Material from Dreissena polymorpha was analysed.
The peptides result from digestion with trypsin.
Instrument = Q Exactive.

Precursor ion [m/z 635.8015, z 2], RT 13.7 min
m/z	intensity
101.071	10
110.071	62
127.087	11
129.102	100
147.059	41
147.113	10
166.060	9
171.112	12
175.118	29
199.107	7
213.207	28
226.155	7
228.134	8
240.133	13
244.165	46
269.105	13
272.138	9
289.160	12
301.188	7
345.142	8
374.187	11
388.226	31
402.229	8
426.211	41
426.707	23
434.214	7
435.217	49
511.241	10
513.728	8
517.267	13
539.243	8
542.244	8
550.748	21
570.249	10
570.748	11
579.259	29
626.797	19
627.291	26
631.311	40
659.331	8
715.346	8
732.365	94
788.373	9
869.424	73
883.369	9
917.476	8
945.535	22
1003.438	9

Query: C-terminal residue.
Arginine, i.e. R.

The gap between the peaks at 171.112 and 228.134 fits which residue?
The step is 57.022; glycine (G) has residue mass 57.021 and matches it.

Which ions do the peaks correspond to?
175.118	y1
289.160	y2
388.226	y3
517.267	y4
631.311	y5
732.365	y6
869.424	y7
435.217	y7(2+)
550.748	y9(2+)
579.259	y10(2+)
171.112	b2
228.134	b3
539.243	b5
883.369	b8
272.138	y2-NH3
715.346	y6-NH3
426.211	y7-H2O(2+)
426.707	y7-NH3(2+)
513.728	y8-NH3(2+)
542.244	y9-NH3(2+)
570.249	y10-H2O(2+)
570.748	y10-NH3(2+)
511.241	a5
626.797	p-H2O(2+)
627.291	p-NH3(2+)
345.142	internal TNE
110.071	imm H

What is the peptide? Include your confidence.
* LGGC[+71.0371]HTNEVNR | 0.90

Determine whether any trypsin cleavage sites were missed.
No site was missed.

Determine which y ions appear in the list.
y1, y2, y3, y4, y5, y6, y7, y9 and y10.